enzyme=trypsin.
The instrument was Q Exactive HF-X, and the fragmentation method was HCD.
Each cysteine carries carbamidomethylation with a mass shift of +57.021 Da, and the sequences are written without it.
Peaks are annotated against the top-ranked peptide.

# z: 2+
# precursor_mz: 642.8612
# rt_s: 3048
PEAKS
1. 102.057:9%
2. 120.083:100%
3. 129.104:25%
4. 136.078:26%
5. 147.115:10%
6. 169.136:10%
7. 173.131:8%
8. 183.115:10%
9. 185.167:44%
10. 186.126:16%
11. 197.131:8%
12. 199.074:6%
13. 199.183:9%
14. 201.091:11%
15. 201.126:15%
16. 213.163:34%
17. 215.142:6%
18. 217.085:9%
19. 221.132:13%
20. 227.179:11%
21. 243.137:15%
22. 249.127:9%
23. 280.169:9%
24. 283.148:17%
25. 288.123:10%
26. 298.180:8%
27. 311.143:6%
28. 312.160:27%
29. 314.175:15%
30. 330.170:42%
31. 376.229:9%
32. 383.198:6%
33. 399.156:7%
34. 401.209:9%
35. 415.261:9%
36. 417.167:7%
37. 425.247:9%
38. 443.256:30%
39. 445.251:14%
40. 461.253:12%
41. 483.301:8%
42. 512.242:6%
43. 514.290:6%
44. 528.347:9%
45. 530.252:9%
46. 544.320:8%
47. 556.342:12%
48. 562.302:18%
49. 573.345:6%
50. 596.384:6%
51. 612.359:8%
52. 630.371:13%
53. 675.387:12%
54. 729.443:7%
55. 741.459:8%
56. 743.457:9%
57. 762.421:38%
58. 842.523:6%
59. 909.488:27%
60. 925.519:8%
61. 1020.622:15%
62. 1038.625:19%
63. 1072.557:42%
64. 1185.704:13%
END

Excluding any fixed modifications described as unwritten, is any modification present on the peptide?
No, none.

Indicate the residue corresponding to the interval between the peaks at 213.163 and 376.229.
The separation is 163.066, consistent with tyrosine (Y) at residue mass 163.063.

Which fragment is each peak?
120.083: imm(F), 185.167: a2, 1072.557: y9, 762.421: y7, 213.163: b2, 909.488: y8, 136.078: imm(Y), 562.302: y5, 675.387: y6, 461.253: y4, 376.229: b3

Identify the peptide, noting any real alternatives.
IVYFSLTGQTR
How sure: almost certain, 99%

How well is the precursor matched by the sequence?
The m/z calculates to 642.8510, so the error is +15.9 ppm.